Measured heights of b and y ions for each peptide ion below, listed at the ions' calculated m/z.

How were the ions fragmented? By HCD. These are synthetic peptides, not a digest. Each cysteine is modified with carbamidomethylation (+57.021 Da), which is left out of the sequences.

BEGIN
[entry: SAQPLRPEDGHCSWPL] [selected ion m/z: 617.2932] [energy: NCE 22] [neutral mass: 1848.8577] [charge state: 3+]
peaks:
159.076|13 [b2] 229.155|48 [y2] 287.135|11 [b3] 327.190|1 [b6++] 415.234|2 [y3]
674.807|1 [b12++] 677.304|1 [y11++] 718.323|7 [b13++] 733.846|1 [y12++] 782.372|100 [y13++]
811.362|36 [b14++] 846.402|12 [y14++] 1197.499|1 [y10]
END

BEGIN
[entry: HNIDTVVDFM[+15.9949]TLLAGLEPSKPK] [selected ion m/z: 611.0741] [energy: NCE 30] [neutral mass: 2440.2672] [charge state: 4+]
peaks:
244.166|37 [y2] 252.109|18 [b2] 365.193|18 [b3] 516.622|20 [y14+++] 556.345|51 [y5]
581.268|87 [b5] 627.377|28 [y12++] 680.336|100 [b6] 700.895|18 [y13++] 774.429|38 [y14++]
779.405|20 [b7] 831.942|58 [y15++] 855.493|24 [y8] 881.476|63 [y16++] 894.432|33 [b8]
926.531|41 [y9] 1039.615|27 [y10]
END

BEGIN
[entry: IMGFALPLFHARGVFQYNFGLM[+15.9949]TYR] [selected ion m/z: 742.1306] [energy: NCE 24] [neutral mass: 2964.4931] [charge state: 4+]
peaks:
175.119|5 [y1] 245.132|29 [b2] 302.153|7 [b3] 520.259|5 [b5] 586.265|5 [y4]
650.347|7 [b17+++] 688.361|7 [b18+++] 699.349|6 [y5] 708.348|4 [y17+++] 737.384|12 [b19+++]
756.371|22 [y6] 778.393|19 [y19+++] 816.088|8 [y20+++] 839.767|13 [y21+++] 888.790|7 [y22+++]
893.485|9 [b16++] 903.439|14 [y7] 907.797|100 [y23+++] 951.477|23 [y24+++] 975.016|6 [b17++]
1017.482|4 [y8] 1032.038|8 [b18++] 1167.086|25 [y19++]
END

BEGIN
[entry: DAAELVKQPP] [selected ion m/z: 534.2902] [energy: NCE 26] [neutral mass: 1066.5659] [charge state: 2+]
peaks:
116.071|36 [y1] 187.071|22 [b2] 213.123|100 [y2] 258.108|17 [b3] 341.182|4 [y3]
387.151|17 [b4] 441.258|3 [y8++] 469.277|11 [y4] 476.777|8 [y9++] 500.235|12 [b5]
568.345|18 [y5] 599.304|16 [b6] 681.429|11 [y6] 727.398|10 [b7] 810.472|7 [y7]
855.457|60 [b8] 881.509|6 [y8]
END